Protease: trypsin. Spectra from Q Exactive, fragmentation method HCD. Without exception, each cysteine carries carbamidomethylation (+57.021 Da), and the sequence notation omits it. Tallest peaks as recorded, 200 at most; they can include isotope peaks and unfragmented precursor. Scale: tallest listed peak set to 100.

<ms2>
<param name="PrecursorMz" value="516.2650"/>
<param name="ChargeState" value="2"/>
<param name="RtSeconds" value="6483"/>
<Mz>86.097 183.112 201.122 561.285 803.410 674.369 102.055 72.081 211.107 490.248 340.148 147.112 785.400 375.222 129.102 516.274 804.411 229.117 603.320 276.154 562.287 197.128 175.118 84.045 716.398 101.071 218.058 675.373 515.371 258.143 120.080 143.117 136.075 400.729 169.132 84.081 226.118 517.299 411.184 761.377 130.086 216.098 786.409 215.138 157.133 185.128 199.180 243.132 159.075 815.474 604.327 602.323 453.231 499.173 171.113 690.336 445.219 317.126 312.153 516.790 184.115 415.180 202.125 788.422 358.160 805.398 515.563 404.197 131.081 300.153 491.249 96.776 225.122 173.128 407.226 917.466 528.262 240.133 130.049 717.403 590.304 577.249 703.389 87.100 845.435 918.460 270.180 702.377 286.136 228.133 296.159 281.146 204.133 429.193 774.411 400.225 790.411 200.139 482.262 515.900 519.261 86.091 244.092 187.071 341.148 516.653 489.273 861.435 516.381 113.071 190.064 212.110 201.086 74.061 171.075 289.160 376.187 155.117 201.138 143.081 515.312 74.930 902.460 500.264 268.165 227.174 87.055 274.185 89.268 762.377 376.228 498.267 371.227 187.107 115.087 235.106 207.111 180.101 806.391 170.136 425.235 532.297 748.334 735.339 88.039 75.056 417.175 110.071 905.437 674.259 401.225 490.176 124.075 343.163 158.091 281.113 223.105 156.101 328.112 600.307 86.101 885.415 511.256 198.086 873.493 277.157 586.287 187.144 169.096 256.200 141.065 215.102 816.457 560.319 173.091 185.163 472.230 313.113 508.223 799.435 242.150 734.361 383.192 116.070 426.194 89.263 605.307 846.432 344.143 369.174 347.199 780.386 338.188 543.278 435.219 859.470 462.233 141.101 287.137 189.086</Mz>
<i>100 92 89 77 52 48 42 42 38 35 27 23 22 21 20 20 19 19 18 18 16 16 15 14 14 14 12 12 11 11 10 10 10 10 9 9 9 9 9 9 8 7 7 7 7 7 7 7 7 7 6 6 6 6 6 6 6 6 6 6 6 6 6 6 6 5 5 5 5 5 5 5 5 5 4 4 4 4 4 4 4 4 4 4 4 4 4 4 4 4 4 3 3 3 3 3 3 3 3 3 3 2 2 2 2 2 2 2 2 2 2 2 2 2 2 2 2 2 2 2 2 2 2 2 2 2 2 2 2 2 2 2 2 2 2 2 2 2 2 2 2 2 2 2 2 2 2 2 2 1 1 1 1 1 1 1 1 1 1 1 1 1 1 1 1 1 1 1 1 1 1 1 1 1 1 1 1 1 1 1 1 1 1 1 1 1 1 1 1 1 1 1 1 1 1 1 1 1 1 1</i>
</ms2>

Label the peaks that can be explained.
- y1+ +K, 147.112
- y2+ +E, 276.154
- y3+ +V, 375.222
- y4+ +D, 490.248
- y5+ +A, 561.285
- y5++, 281.146
- y6+ +L, 674.369
- y7+ +E, 803.410
- b2+ +EV, 229.117
- b3+ +E, 358.160
- b8+, 885.415
- y1-H2O+, 129.102
- y1-NH3+, 130.086
- y2-H2O+, 258.143
- y5-H2O+, 543.278
- y7-H2O+, 785.400
- b2-H2O+, 211.107
- b3-H2O+, 340.148
- b4-H2O+, 453.231
- a1+, 102.055
- a2+, 201.122
- LA-CO internal, 157.133
- AD-CO internal, 159.075
- LA internal, 185.128
- AD internal, 187.071
- DV-CO internal, 187.107
- DV internal, 215.102
- EL-CO internal, 215.138
- EL-H2O internal, 225.122
- EL internal, 243.132
- ADV internal, 286.136
- LAD internal, 300.153
- DVE internal, 344.143
- ADVE internal, 415.180
- ELAD internal, 429.193
- Imm-V, 72.081
- Imm-E-H2O, 84.045
- Imm-K-NH3, 84.081
- Imm-L/I, 86.097
- Imm-D, 88.039
- Imm-L/I isotope, 87.100
- a2+ isotope, 202.125
- b2-H2O+ isotope, 212.110
- y2+ isotope, 277.157
- ADV internal isotope, 287.137
- b3-H2O+ isotope, 341.148
- y3+ isotope, 376.228
- y4+ isotope, 491.249
- y5+ isotope, 562.287
- y6+ isotope, 675.373
- y7-H2O+ isotope, 786.409
- y7+ isotope, 804.411

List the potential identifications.
EVELADVEK
Estimated confidence: 99%
Runners-up: none close
Probable co-eluting peptide: GCVINISGGR, 2+, precursor 516.77. Ions: y1+ 175.118, b2+ 218.058, y3+ 289.160, b3+ 317.126, y5+ 489.273, y6+ 603.320, y7+ 716.398, y8+ 815.474